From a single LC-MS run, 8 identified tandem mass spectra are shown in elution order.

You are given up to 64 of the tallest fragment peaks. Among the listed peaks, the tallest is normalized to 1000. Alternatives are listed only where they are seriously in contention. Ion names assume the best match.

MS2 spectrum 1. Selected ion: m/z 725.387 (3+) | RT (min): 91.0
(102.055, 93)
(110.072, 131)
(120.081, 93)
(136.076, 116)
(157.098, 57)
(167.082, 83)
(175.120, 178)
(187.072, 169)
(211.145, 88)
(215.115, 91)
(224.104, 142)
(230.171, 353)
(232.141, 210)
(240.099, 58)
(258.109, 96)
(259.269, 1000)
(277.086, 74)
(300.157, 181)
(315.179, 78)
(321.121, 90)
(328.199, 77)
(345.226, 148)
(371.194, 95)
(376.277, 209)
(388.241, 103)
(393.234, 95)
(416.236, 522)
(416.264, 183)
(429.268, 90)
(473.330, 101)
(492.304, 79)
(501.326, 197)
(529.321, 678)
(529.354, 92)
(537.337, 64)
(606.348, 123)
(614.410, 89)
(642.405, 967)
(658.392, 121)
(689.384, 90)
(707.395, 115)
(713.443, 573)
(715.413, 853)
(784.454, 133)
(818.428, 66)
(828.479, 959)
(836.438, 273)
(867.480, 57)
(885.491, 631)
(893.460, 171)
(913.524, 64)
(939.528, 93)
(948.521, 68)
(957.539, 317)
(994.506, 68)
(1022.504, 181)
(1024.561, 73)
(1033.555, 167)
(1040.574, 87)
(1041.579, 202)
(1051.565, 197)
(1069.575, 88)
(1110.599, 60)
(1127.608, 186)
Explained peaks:
102.055,imm. E
175.120,y1
187.072,internal AD
215.115,y2-NH3
230.171,intact tag
232.141,y2
277.086,internal M(ox)E
300.157,internal LAD
328.199,y3-NH3
345.226,y3
371.194,internal GELA
388.241,a2
416.236,b2
416.264,y4
501.326,a3
529.321,b3
614.410,a4
642.405,b4
658.392,y6
713.443,b5
715.413,y7
867.480,b7-H2O
885.491,b7
939.528,y9-H2O
957.539,y9
1040.574,y10-CH4SO
1041.579,a9
1051.565,b9-H2O
1069.575,b9
1127.608,y11-CH4SO
Proposed peptides:
- (tmt)-GEILADGPSM(ox)ELGELALGR selected as M+1 - high
Modified residues: a TMT 6/10/11-plex tag on the N-terminus and oxidation on M10
Protein's organism: Bacillus subtilis

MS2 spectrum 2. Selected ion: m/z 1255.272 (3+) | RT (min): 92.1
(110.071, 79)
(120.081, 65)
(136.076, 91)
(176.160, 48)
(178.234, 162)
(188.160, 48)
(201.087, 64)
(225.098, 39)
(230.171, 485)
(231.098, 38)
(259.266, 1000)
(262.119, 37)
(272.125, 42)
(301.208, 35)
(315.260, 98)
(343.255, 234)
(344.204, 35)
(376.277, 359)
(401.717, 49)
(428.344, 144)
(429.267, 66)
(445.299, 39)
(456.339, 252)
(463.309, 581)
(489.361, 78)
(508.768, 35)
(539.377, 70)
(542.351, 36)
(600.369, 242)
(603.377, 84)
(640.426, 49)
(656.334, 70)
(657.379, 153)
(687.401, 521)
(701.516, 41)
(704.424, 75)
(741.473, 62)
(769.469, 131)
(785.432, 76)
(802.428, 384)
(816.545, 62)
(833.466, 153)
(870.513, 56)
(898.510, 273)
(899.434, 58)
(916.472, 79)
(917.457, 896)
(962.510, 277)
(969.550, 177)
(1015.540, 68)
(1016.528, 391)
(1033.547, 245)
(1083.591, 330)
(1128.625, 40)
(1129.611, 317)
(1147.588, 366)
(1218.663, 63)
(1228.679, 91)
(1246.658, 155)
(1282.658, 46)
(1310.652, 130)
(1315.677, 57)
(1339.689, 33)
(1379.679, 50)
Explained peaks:
110.071,imm. H
120.081,imm. F
136.076,imm. Y
230.171,intact tag
272.125,internal AEA
315.260,a1
343.255,b1
344.204,y4^2
376.277,y1
401.717,y5^2
445.299,y2-H2O
463.309,y2
600.369,y3
687.401,y4
785.432,b5-CH4SO
802.428,y5
916.472,y6
1015.540,y7
1128.625,y8
Proposed peptides:
- (tmt)-IM(ox)TEEANYC(cam)IAEAFNSGC(cam)TEVLVNDSHSK(tmt) - fairly high
Modified residues: a TMT 6/10/11-plex tag on the N-terminus, oxidation on M2, carbamidomethylation on C9, carbamidomethylation on C18 and a TMT 6/10/11-plex tag on K29
Protein's organism: Bacillus subtilis

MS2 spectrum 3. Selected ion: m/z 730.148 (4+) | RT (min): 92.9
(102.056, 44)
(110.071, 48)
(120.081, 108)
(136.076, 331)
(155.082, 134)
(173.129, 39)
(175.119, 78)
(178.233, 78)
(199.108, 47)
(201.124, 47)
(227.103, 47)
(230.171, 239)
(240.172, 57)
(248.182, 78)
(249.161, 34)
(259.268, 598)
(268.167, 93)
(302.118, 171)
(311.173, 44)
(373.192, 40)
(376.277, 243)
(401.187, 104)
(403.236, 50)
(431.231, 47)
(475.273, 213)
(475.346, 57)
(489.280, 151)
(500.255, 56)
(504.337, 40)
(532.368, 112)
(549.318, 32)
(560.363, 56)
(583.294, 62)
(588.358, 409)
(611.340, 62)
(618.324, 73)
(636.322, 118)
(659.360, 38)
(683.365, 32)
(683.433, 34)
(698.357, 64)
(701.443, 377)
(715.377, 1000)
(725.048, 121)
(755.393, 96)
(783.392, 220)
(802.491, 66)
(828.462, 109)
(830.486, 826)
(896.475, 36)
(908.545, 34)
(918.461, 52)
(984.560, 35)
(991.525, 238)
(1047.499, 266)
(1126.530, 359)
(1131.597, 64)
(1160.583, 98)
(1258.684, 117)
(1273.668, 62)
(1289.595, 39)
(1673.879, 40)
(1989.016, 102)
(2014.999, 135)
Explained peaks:
102.056,imm. E
136.076,imm. Y
155.082,internal PG
173.129,internal VT-CO
175.119,y1
199.108,internal EP-CO
201.124,internal VT
227.103,internal EP
230.171,intact tag
268.167,internal PGI
302.118,internal PGM(ox)
401.187,internal PGM(ox)V
431.231,internal PGIY
475.273,b3
489.280,y5
500.255,internal PGM(ox)VV
560.363,a4
588.358,b4
618.324,y6
683.433,b5-H2O
698.357,y7-NH3
701.443,b5
715.377,y7
802.491,a6
828.462,y8
830.486,b6
984.560,b8
991.525,y9
1131.597,b9
1258.684,y12
Proposed peptides:
- (tmt)-SSAILEPGM(ox)VVTVEPGIYIPETGGVR selected as M+1 - high
Modified residues: a TMT 6/10/11-plex tag on the N-terminus and oxidation on M9
Protein's organism: Bacillus subtilis

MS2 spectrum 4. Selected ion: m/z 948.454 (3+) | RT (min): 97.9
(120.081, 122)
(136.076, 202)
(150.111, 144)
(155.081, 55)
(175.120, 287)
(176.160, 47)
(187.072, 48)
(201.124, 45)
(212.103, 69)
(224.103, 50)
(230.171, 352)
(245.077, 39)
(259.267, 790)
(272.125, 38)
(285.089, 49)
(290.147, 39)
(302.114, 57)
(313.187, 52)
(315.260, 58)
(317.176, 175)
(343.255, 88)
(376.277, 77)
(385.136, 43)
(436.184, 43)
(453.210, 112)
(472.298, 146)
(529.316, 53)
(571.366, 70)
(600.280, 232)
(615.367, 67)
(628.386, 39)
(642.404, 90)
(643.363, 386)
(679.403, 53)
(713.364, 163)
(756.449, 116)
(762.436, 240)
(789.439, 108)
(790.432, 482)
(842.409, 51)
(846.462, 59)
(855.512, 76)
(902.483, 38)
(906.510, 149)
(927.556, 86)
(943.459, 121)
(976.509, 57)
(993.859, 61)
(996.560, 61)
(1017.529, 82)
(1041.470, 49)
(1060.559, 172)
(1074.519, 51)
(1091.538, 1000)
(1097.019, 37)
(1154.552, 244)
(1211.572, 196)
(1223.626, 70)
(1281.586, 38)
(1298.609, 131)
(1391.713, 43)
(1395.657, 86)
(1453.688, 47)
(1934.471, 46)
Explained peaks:
120.081,imm. F
136.076,imm. Y
155.081,internal GP
175.120,y1
187.072,internal EG
212.103,internal PN
230.171,intact tag
290.147,y2
302.114,internal WD
315.260,a1
343.255,b1
436.184,y3-NH3
453.210,y3
472.298,b2
529.316,b3
600.280,y4
615.367,a4
643.363,b4
713.364,y5
762.436,a5
790.432,b5
842.409,y6
943.459,y7
976.509,b6
1074.519,b7-NH3
1091.538,b7
1154.552,y9
1211.572,y10
1281.586,y11-NH3
1298.609,y11
1395.657,y12
Proposed peptides:
- (tmt)-LEGNFWDIGEGPSGPNTEIFYDR selected as M+1 - high
Modified residues: a TMT 6/10/11-plex tag on the N-terminus
Protein's organism: Bacillus subtilis

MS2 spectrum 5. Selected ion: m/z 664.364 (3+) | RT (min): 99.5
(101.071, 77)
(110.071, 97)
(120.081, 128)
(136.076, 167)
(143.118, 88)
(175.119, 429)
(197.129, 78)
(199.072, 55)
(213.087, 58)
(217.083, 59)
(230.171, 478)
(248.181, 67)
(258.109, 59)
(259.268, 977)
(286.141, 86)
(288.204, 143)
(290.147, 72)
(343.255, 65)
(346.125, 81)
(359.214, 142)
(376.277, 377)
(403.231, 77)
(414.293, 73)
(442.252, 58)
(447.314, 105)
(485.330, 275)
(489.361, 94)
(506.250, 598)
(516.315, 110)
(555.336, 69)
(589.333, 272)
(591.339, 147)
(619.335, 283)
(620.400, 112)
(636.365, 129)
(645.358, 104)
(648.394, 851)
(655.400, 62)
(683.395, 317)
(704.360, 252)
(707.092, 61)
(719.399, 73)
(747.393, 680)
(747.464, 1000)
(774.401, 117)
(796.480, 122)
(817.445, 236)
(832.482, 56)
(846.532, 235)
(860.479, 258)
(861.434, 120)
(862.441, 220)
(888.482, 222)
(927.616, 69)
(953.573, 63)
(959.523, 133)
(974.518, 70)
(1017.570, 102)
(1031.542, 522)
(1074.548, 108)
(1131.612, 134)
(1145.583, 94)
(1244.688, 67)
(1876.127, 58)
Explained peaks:
101.071,imm. Q
175.119,y1
230.171,intact tag
290.147,y2
346.125,internal SEE
359.214,b1
403.231,y3
442.252,b2-CH4SO
506.250,b2
516.315,y4
555.336,b3-CH4SO
591.339,a3
619.335,b3
645.358,y5
683.395,b4-CH4SO
719.399,a4
747.393,b4
774.401,y6
796.480,b5-CH4SO
832.482,a5
860.479,b5
861.434,y7
862.441,y7 isotope
974.518,y8
1031.542,y9
Proposed peptides:
- (tmt)-EM(ox)LQLVGLSEELLDR selected as M+1 - high
Modified residues: a TMT 6/10/11-plex tag on the N-terminus and oxidation on M2
Protein's organism: Bacillus subtilis

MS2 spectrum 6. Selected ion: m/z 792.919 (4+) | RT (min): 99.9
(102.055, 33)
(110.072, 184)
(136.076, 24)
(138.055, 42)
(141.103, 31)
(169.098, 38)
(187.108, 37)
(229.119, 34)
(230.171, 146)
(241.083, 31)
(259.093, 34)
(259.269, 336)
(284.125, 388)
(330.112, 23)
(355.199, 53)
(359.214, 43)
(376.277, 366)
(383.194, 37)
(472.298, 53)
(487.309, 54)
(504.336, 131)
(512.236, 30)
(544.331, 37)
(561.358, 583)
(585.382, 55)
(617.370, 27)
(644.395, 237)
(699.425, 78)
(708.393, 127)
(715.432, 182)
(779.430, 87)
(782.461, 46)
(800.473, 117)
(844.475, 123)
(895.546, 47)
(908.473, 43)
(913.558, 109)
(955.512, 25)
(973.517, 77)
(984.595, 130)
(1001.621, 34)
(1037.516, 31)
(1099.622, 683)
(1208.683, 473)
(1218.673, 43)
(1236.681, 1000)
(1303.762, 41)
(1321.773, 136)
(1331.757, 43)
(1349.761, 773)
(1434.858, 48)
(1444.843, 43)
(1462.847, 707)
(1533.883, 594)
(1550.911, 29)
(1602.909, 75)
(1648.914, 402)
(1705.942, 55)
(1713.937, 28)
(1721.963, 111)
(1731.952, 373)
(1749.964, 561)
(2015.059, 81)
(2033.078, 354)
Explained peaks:
102.055,imm. E
110.072,imm. H
141.103,internal PA-CO
169.098,internal PA
229.119,internal VE
230.171,intact tag
241.083,internal EE-H2O
259.093,internal EE
284.125,internal PAD
359.214,b1
376.277,y1
383.194,internal PADV
472.298,b2
487.309,y2-NH3
504.336,y2
512.236,internal PADVE
544.331,y3-NH3
561.358,y3
585.382,b3
644.395,y4-CH4SO
699.425,b4
708.393,y4
715.432,y5-CH4SO
779.430,y5
782.461,b5-H2O
800.473,b5
844.475,y6-CH4SO
895.546,b6-H2O
908.473,y6
913.558,b6
973.517,y7-CH4SO
984.595,b7
1037.516,y7
1099.622,b8
1208.683,a9
1218.673,b9-H2O
1236.681,b9
1321.773,a10
1331.757,b10-H2O
1349.761,b10
1434.858,a11
1444.843,b11-H2O
1462.847,b11
1533.883,b12
1648.914,b13
1721.963,a14
1731.952,b14-H2O
1749.964,b14
2015.059,b17-H2O
2033.078,b17
Proposed peptides:
- (tmt)-ELLNTLADHLLAN(deam)TPADVEEAM(ox)GQK(tmt) - fairly high
Modified residues: a TMT 6/10/11-plex tag on the N-terminus, deamidation on N13, oxidation on M22 and a TMT 6/10/11-plex tag on K25
Protein's organism: Bacillus subtilis

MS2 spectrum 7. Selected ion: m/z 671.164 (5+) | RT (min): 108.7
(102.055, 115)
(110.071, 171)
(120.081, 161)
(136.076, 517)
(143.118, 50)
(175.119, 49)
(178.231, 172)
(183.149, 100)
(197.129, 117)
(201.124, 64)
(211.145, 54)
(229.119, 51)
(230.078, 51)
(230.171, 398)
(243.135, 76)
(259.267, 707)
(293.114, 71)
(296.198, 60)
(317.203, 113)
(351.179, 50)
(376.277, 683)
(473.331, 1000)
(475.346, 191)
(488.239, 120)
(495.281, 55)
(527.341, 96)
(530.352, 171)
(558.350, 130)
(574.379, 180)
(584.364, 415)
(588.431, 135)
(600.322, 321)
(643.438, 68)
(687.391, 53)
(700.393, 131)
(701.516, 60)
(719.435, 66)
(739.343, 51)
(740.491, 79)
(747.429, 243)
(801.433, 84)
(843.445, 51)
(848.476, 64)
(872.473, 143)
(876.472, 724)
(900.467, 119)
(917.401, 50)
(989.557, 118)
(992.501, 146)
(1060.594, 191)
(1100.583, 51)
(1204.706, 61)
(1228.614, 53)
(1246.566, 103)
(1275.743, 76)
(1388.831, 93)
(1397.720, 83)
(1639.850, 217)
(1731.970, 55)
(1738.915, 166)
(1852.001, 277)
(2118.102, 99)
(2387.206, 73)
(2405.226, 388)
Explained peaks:
102.055,imm. E
110.071,imm. H
136.076,imm. Y
183.149,internal PL-CO
201.124,internal VT
211.145,internal PL
229.119,internal EV
230.171,intact tag
243.135,internal EL
293.114,internal YE
317.203,b1
376.277,y1
473.331,y2
527.341,b3
574.379,y3
584.364,b4
719.435,a5
747.429,b5
848.476,a6
876.472,b6
989.557,b7
1060.594,b8
1397.720,b11
1639.850,b13
1738.915,b14
1852.001,b15
2118.102,b17
2387.206,b20-H2O
2405.226,b20
Proposed peptides:
- (tmt)-SPLGYELAVTDIEVIHEATDYPITPK(tmt) plus a sodium ion in place of a proton (+21.982 Da), site not determined - fairly high
Protein's organism: Bacillus subtilis

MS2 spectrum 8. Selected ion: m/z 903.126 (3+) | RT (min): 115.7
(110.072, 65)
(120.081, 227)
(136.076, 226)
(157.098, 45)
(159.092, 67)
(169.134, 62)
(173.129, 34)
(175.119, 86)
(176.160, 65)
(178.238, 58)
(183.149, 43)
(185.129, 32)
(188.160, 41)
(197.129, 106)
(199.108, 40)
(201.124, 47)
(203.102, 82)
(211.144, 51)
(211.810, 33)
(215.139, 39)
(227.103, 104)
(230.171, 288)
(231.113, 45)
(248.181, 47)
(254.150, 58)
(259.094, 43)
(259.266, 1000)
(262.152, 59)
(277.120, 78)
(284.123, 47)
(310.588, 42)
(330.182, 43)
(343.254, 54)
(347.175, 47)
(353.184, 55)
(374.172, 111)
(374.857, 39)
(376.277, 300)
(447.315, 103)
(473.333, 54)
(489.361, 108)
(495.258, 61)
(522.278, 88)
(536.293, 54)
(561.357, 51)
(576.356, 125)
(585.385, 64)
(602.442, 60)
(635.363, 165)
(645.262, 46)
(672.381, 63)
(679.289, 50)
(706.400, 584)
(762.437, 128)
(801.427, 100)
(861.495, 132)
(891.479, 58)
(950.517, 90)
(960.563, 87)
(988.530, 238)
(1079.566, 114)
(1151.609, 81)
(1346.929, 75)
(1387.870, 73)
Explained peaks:
120.081,imm. F
136.076,imm. Y
159.092,imm. W
230.171,intact tag
374.172,internal PFE
376.277,y1
447.315,y2
522.278,b2
576.356,y3
635.363,b3
706.400,b4
762.437,y4
891.479,y5
950.517,b6
988.530,y6
1079.566,b7
Proposed peptides:
- (tmt)-YELAPFEAFEEYPEWEAK(tmt) selected as M+1 - fairly high
Modified residues: a TMT 6/10/11-plex tag on the N-terminus and a TMT 6/10/11-plex tag on K18
Protein's organism: Bacillus subtilis

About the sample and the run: The sample was sourced from Bacillus subtilis PY79. Sample conditions: strain: PY79; material: mature spores; extract: high pH reversed-phase peptide fraction; fraction: 3. Enzyme: trypsin. Instrument = Orbitrap Fusion.